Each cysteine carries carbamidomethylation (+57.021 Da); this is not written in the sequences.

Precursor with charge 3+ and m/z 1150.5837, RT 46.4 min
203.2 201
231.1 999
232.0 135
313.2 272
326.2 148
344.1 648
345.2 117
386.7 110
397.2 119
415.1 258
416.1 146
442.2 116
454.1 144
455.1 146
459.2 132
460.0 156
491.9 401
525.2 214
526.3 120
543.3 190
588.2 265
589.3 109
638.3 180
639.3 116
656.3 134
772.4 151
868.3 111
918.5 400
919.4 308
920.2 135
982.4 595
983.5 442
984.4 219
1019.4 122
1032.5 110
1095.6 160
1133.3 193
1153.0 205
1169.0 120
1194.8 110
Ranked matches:
1. TELAQLETLDNGKPINETTNGDIPLAIEHM[Oxidation]R (0.90)
Formula: C146H241N41O53S | Theoretical neutral mass: 3448.7144 Da | Mass error: +4.3 ppm | Matched intensity: 66% | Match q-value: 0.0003 | From protein: Putative aldehyde dehydrogenase DhaS (dhaS, O34660) | Protein positions: 99-129 | Species: Bacillus subtilis | Measured neutral mass: 3448.729 Da
Peak labels: y(3) = 459.2; y(4) = 588.2; y(6) = 772.4; y(6)^2 = 386.7; y(8) = 982.4; y(8)^2 = 491.9; y(9) = 1095.6; y(18)^2 = 1019.4; b(2) = 231.1; b(3) = 344.1; b(4) = 415.1; b(5) = 543.3; b(6) = 656.3; y(3)-17 = 442.2; b(3)-18 = 326.2; b(4)-18 = 397.2; b(5)-18 = 525.2; b(6)-18 = 638.3; a(2) = 203.2; b(8)-18 or y(7)-17 = 868.3; y(21)^2 or b(22)-18^2 = 1169.0; y(4) 13C = 589.3; y(8) 13C = 983.5

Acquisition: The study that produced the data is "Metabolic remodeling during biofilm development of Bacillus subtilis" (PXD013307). The sample is from Bacillus subtilis subsp. subtilis NCIB 3610 = ATCC 6051 = DSM 10. Cell pellets lysed in 6 M guanidine HCl with heating, methanol precipitation, reduction/alkylation (TCEP/CAA) in urea, overnight trypsin digestion, Strata-X desalting; peptides analysed by nanoLC-MS/MS on Orbitrap instruments. The sample: strain: NCIB 3610; material: pellicle biofilm cells; time: 32 h. Protease for the digest: trypsin. Precursor fragmentation: HCD. The fragment scans are low resolution (about ±0.5 m/z).